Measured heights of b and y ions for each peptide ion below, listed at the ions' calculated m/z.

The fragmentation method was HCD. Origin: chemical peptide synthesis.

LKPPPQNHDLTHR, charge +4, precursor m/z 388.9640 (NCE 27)
175.119   1400 (y1)
242.186   1100 (b2)
263.658   200 (y4^2+)
312.178   700 (y2)
321.172   200 (y5^2+)
373.188   800 (y9^3+)
389.701   800 (y6^2+)
405.539   5898 (y10^3+)
413.226   1500 (y3)
437.890   7001 (y11^3+)
446.723   600 (y7^2+)
480.588   300 (y12^3+)
510.752   400 (y8^2+)
526.310   2199 (y4)
559.279   7797 (y9^2+)
607.805   9999 (y10^2+)
641.337   1999 (y5)
656.331   400 (y11^2+)
778.395   400 (y6)
892.438   500 (y7)
1117.550   100 (y9)

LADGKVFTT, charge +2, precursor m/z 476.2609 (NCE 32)
120.066   7099 (y1)
185.128   9999 (b2)
221.113   2500 (y2)
300.155   1100 (b3)
357.177   300 (b4)
368.182   500 (y3)
467.250   1000 (y4)
485.272   1200 (b5)
584.340   1400 (b6)
595.345   1000 (y5)
652.366   3701 (y6)
731.409   2300 (b7)
767.393   9599 (y7)
832.456   900 (b8)
838.430   7001 (y8)

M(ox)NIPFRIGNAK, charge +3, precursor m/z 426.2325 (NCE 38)
147.113   3999 (y1)
195.111   500 (y4^2+)
218.150   1700 (y2)
262.086   2300 (b2)
329.703   300 (y6^2+)
332.193   300 (y3)
375.170   600 (b3)
389.214   1100 (y4)
403.238   1800 (y7^2+)
451.764   9999 (y8^2+)
502.298   800 (y5)
508.306   200 (y9^2+)
658.399   1300 (y6)
805.468   3000 (y7)
902.521   3601 (y8)

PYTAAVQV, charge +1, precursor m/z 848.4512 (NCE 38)
246.145   800 (y2)
261.123   8398 (b2)
362.171   9999 (b3)
433.208   5097 (b4)
504.245   4099 (b5)
603.314   400 (b6)

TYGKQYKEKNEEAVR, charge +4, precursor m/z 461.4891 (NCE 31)
175.119   800 (y1)
265.118   600 (b2)
274.187   500 (y2)
345.224   1899 (y3)
359.180   100 (y6^2+)
422.554   100 (y10^3+)
423.227   500 (y7^2+)
457.230   1500 (b11^3+)
474.267   1300 (y4)
487.749   500 (y8^2+)
507.939   800 (y12^3+)
526.946   9999 (y13^3+)
551.796   800 (y9^2+)
581.300   4699 (y14^3+)
603.310   1000 (y5)
633.328   1300 (y10^2+)
697.357   1500 (y11^2+)
717.353   900 (y6)
761.405   100 (y12^2+)
789.915   300 (y13^2+)
845.448   200 (y7)
974.490   200 (y8)